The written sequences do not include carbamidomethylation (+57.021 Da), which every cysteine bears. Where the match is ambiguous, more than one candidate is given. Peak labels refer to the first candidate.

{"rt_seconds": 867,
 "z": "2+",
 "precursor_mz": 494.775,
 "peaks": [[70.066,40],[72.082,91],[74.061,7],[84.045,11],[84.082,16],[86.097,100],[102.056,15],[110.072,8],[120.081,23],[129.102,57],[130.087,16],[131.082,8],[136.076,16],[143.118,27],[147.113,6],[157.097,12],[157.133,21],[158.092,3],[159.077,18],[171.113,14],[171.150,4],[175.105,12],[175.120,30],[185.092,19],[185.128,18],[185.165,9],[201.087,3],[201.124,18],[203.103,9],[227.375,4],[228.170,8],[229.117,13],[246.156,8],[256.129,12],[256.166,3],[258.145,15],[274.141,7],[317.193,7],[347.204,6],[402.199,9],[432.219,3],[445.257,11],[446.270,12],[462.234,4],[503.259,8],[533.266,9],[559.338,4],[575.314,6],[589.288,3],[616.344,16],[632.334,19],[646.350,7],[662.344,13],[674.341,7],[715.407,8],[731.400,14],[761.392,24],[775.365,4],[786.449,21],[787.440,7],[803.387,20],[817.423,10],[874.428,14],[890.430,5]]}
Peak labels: y1+ +R = 175.120, y2+ +A = 246.156, y3+ +A = 317.193, y4+ +D = 432.219, y5+ +T = 533.266, y6+ +V = 632.334, y7+ +V = 731.400, b2+ +SA = 159.077, b3+ +V = 258.145, y1-NH3+ = 158.092, a2+ = 131.082, V immonium = 72.082, T immonium = 74.061
Possible sequences:
#1 SAVVVTDAAR	0.99
Molecular formula: C41H73N13O15; Monoisotopic mass: 987.5349 Da; Intensity explained: 24%; Bonds covered: 8 of 9; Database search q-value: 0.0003; Taxon: Myxococcus xanthus; Observed mass: 987.535 Da; Residues the ladder does not order: S1-A2

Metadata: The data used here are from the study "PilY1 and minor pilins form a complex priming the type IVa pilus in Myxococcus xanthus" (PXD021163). Sample: Myxococcus xanthus DK 1622. The sample: strain: DK1622 derivative. Protease for the digest: trypsin. What were the spectra measured on? Q Exactive.